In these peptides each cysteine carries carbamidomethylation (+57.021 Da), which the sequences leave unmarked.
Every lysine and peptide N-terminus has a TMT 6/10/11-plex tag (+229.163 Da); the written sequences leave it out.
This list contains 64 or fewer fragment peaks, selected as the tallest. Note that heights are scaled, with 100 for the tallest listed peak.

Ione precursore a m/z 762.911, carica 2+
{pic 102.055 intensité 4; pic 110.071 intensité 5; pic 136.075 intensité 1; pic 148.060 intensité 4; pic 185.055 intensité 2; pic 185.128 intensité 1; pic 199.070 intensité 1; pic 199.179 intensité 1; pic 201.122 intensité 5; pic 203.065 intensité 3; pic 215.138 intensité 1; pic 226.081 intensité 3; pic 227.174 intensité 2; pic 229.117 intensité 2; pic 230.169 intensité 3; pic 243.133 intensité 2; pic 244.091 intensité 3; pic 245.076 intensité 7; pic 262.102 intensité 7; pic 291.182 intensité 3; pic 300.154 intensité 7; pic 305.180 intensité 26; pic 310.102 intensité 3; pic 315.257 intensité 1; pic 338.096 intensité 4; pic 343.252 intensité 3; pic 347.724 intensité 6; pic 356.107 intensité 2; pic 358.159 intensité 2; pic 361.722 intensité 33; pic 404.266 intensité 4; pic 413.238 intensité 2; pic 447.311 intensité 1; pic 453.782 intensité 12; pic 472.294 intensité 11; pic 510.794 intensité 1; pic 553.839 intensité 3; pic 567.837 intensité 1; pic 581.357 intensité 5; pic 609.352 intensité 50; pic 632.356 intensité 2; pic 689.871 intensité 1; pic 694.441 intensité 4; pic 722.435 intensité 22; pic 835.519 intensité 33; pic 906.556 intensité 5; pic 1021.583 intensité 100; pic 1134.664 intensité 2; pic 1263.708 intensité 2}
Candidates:
  LEHILADIENE, 0.99
PTMs: only the fixed ones | Chemical formula: C64[13C]4H110N15[15N]O23 | Calculated mass: 1523.8034 Da | Backbone bonds with an ion: 10 of 10 | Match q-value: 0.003 | Taxon: Nematostella vectensis | Neutral mass: 1523.807 Da
Interpreted peaks: b7 (1021.583), b3 (609.352), b5 (835.519), b4 (722.435), b6^2+ (453.782), b2 (472.294), internal LAD (300.154), y2-NH3 (245.076), y2 (262.102), internal DI-CO (201.122), b6 (906.556), Imm-H (110.071), a3 (581.357), a4 (694.441), y1 (148.060), Imm-E (102.055), intact tag (230.169), y2-H2O (244.091), b1 (343.252), internal DI (229.117), internal IE (243.133), internal DIE (358.159), internal ILAD (413.238), internal IL (227.174), b9^2+ (632.356), b8 (1134.664), b9 (1263.708), internal LA (185.128), a1 (315.257), b8^2+ (567.837), internal IL-CO (199.179), internal IE-CO (215.138)

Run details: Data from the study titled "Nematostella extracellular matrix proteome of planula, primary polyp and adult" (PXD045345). Source species: Nematostella vectensis. Conditions of this sample: material: decellularized mesoglea (extracellular matrix). Peptides were produced with trypsin as the protease. Instrument = Q Exactive.